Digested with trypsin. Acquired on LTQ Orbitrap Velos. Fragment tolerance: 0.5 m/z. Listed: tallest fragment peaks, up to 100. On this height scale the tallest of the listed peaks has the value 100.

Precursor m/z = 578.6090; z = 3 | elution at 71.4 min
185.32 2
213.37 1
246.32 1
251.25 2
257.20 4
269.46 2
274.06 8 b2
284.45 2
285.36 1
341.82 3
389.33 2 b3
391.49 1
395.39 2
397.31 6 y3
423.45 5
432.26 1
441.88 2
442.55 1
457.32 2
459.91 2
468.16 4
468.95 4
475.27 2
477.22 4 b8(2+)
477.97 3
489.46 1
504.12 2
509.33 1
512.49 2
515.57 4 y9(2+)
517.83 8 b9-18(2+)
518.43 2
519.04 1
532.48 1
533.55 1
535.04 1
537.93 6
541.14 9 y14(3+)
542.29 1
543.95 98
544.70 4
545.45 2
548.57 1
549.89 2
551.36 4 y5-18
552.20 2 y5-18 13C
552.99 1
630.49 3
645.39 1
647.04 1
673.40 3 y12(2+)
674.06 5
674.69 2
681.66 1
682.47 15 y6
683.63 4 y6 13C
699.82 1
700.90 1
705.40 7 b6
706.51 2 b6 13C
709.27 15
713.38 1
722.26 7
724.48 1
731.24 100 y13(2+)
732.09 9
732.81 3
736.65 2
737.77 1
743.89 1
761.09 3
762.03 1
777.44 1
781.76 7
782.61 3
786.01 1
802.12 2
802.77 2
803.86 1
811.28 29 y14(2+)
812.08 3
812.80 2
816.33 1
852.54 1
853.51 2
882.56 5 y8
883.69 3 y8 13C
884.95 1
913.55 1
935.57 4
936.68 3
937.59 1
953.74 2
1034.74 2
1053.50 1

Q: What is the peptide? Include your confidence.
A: LC[+57.0215]DSNDFTVLGDIHK [99%]

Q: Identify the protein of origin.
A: VWFD domain-containing protein (MUC5ACL, A0A8V0ZTK4), residues 414 to 428.